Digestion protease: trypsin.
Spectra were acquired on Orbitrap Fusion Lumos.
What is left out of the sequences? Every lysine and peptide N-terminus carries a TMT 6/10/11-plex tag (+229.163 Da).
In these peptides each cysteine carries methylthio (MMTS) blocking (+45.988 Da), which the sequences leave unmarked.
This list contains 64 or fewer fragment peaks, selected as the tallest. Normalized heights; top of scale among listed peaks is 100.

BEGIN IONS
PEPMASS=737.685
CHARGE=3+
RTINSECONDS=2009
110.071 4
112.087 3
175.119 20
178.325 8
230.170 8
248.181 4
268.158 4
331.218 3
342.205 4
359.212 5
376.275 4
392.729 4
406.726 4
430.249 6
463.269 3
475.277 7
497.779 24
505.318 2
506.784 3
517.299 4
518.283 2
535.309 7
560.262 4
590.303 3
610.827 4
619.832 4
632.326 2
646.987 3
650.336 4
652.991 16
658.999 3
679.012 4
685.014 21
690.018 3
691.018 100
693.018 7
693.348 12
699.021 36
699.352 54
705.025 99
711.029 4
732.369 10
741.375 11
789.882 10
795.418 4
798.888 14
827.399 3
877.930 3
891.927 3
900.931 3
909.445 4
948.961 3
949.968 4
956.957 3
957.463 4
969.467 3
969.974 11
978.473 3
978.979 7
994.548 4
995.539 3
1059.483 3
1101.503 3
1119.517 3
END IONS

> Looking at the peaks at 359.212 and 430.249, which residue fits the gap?
That is a gap of 71.037, so it matches alanine (A) (residue mass 71.037).

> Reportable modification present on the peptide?
Yes. Reportable: phosphorylation on S7.

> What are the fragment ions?
175.119 -> y1 +R | 331.218 -> y2 +R | 535.309 -> y4 +GF | 268.158 -> y4^2+ | 650.336 -> y5 +D | 1119.517 -> y9 | 560.262 -> y9^2+ | 359.212 -> b1 +E | 430.249 -> b2 +A | 342.205 -> b4^2+ +PR | 406.726 -> b5^2+ +E | 463.269 -> b6^2+ +L | 517.299 -> y4-H2O | 518.283 -> y4-NH3 | 632.326 -> y5-H2O | 1101.503 -> y9-H2O | 877.930 -> y15-H3PO4^2+ | 795.418 -> b5-NH3 | 994.548 -> b7-H3PO4 | 497.779 -> b7-H3PO4^2+ | 610.827 -> b9-H3PO4^2+ | 732.369 -> b11-H3PO4^2+ | 789.882 -> b12-H3PO4^2+ | 891.927 -> b14-H3PO4^2+ | 969.974 -> b15-H3PO4^2+ | 705.025 -> precursor-H3PO4^3+ | 112.087 -> imm(R-NH3) | 230.170 -> whole tag

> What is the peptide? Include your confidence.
{"EAPRELS[Phospho]PEQDDGFRR": "firm"}

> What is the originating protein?
HEAT repeat-containing protein 6 (Heatr6, Q6P1G0), residues 17 to 32.

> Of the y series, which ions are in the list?
y1, y2, y4, y5 and y9.

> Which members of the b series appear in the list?
b1, b2, b4, b5 and b6.